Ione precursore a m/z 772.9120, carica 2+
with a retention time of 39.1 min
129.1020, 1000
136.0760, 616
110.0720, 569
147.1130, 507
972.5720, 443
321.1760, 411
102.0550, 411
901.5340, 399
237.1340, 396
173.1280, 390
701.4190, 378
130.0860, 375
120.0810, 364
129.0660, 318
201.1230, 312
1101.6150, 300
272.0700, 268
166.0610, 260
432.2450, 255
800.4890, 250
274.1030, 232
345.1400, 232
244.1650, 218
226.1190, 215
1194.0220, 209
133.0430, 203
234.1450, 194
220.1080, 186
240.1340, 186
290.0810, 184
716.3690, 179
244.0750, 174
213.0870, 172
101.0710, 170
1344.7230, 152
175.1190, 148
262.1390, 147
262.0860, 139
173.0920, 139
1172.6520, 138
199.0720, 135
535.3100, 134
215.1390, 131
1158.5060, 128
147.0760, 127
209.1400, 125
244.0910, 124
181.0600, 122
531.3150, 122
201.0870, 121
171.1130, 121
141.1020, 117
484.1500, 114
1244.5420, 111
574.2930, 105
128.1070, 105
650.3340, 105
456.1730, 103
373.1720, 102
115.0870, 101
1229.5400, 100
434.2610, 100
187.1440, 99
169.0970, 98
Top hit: VTGDAEATVGLVAVDK [99%]
Formula: C66H113N17O25
Calculated monoisotopic mass: 1543.8094 Da
Explained intensity: 43%
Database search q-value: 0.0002
Matched peaks:
129.1020, 1000 (y1-18)
136.0760, 616 (n/a)
110.0720, 569 (n/a)
147.1130, 507 (y1)
972.5720, 443 (y10)
321.1760, 411 (n/a)
102.0550, 411 (imm(E))
901.5340, 399 (y9)
237.1340, 396 (n/a)
173.1280, 390 (a2)
701.4190, 378 (y7)
130.0860, 375 (y1-17)
120.0810, 364 (n/a)
129.0660, 318 (n/a)
201.1230, 312 (b2)
1101.6150, 300 (y11)
272.0700, 268 (n/a)
166.0610, 260 (n/a)
432.2450, 255 (y4)
800.4890, 250 (y8)
274.1030, 232 (internal TGD)
345.1400, 232 (internal TGDA)
244.1650, 218 (n/a)
226.1190, 215 (n/a)
1194.0220, 209 (n/a)
133.0430, 203 (n/a)
234.1450, 194 (n/a)
220.1080, 186 (n/a)
240.1340, 186 (b3-18)
290.0810, 184 (n/a)
716.3690, 179 (n/a)
244.0750, 174 (n/a)
213.0870, 172 (n/a)
101.0710, 170 (n/a)
1344.7230, 152 (n/a)
175.1190, 148 (n/a)
262.1390, 147 (y2)
262.0860, 139 (n/a)
173.0920, 139 (n/a)
1172.6520, 138 (y12)
199.0720, 135 (n/a)
535.3100, 134 (n/a)
215.1390, 131 (n/a)
1158.5060, 128 (n/a)
147.0760, 127 (n/a)
209.1400, 125 (n/a)
244.0910, 124 (internal GDA)
181.0600, 122 (n/a)
531.3150, 122 (y5)
201.0870, 121 (n/a)
171.1130, 121 (n/a)
141.1020, 117 (n/a)
484.1500, 114 (n/a)
1244.5420, 111 (n/a)
574.2930, 105 (n/a)
128.1070, 105 (n/a)
650.3340, 105 (n/a)
456.1730, 103 (n/a)
373.1720, 102 (b4)
115.0870, 101 (n/a)
1229.5400, 100 (n/a)
434.2610, 100 (n/a)
187.1440, 99 (n/a)
169.0970, 98 (n/a)

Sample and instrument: Peptides were produced with trypsin as the protease. Which instrument? Q Exactive HF-X.